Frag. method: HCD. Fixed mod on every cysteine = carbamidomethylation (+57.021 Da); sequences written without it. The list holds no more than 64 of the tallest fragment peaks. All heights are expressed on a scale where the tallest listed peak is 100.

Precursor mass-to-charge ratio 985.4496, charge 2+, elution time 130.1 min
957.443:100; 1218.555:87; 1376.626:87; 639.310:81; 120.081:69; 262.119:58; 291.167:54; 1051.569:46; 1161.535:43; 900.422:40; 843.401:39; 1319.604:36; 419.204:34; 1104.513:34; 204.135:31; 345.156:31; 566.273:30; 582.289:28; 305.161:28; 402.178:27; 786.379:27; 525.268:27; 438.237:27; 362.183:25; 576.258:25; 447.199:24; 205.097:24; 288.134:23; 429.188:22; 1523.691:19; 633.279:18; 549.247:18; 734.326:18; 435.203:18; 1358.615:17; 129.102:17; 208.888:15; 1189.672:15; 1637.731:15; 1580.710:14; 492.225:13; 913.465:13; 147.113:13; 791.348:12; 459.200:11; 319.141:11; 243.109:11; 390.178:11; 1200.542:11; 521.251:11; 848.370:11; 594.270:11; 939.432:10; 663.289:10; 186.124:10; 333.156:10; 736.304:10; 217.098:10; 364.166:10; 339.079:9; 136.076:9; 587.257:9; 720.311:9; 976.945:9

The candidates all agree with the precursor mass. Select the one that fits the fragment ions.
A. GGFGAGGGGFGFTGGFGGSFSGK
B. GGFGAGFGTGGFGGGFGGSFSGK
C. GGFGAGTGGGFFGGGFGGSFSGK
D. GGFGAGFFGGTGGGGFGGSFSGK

Which one? B, GGFGAGFGTGGFGGGFGGSFSGK. Matches among the b and y ions: 16 for A, 23 for B, 18 for C and 19 for D.

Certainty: high
Annotated peaks: imm(F) 120.08, y(1)-18 129.10, y(1) 147.11, y(2)-18 186.12, y(2) 204.14, int. GF 205.10, b(3) 262.12, y(3) 291.17, b(4) 319.14, int. GFGA 333.16, a(5) 362.18, b(5) 390.18, a(6) 419.20, b(6)-18 429.19, y(4) 438.24, b(6) 447.20, y(5) 525.27, a(7) 566.27, b(7)-18 576.26, y(6) 582.29, b(7) 594.27, b(8)-18 633.28, y(7) 639.31, b(9)-18 734.33, y(8) 786.38, b(10)-18 791.35, y(9) 843.40, b(11)-18 848.37, y(10) 900.42, y(11)-18 939.43, y(11) 957.44, y(12) 1104.51, y(13) 1161.54, y(14)-18 1200.54, y(14) 1218.56, y(15) 1319.60, y(16)-18 1358.62, y(16) 1376.63, y(17) 1523.69, y(18) 1580.71